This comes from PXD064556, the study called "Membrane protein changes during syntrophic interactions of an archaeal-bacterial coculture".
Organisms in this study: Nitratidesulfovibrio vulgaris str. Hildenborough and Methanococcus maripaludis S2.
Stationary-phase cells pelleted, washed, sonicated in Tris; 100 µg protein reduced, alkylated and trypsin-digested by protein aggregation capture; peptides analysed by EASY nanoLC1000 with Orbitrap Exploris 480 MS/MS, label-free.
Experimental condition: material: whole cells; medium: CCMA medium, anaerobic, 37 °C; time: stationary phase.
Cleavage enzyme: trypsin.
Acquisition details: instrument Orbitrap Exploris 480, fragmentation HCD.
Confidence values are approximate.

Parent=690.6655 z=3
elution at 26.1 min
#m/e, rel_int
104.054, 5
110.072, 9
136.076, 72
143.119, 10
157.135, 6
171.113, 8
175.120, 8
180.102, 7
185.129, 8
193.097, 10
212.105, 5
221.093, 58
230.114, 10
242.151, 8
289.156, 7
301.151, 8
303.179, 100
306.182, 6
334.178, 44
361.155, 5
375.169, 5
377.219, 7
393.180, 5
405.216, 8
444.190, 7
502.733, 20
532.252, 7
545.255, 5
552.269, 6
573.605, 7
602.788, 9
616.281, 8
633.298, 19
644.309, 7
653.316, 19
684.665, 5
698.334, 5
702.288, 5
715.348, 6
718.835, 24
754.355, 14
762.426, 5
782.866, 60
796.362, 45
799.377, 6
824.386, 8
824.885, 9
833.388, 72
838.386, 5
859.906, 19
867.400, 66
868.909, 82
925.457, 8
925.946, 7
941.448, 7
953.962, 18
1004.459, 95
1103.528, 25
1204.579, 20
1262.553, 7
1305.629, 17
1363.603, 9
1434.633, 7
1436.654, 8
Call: YGIATGAMTTVHAYTNDQR
ID confidence: 99%
Could also be: none found
PTMs: none
Calculated mass: 2068.9636 Da
Bond coverage: 17 of 18
From protein: Glyceraldehyde-3-phosphate dehydrogenase (gap-1, Q72EL3)
Position in protein: 171-189
Organism: Nitratidesulfovibrio vulgaris
Observed mass: 2068.975 Da
Peak identities:
104.054  imm. M
110.072  imm. H
136.076  imm. Y
143.119  internal-GI-CO
157.135  internal-IA-CO
171.113  internal-GI
175.120  y1
185.129  internal-IA
193.097  a2
212.105  internal-ATG-H2O
221.093  b2
230.114  internal-ATG
242.151  internal-GIA
301.151  internal-ATGA
303.179  y2
306.182  a3
334.178  b3
361.155  internal-TGAM
377.219  a4
405.216  b4
502.733  y8²⁺
532.252  y4
552.269  y9²⁺
602.788  y10²⁺
633.298  y5
644.309  y11-H2O²⁺
653.316  y11²⁺
684.665  prec-H2O³⁺
718.835  y12²⁺
754.355  y13²⁺
782.866  y14²⁺
796.362  y6
824.386  y15-H2O²⁺
824.885  y15-H2O²⁺+i
833.388  y15²⁺
859.906  y16-H2O²⁺
867.400  y7
868.909  y16²⁺
925.457  y17²⁺
953.962  y18²⁺
1004.459  y8
1103.528  y9
1204.579  y10
1305.629  y11
1436.654  y12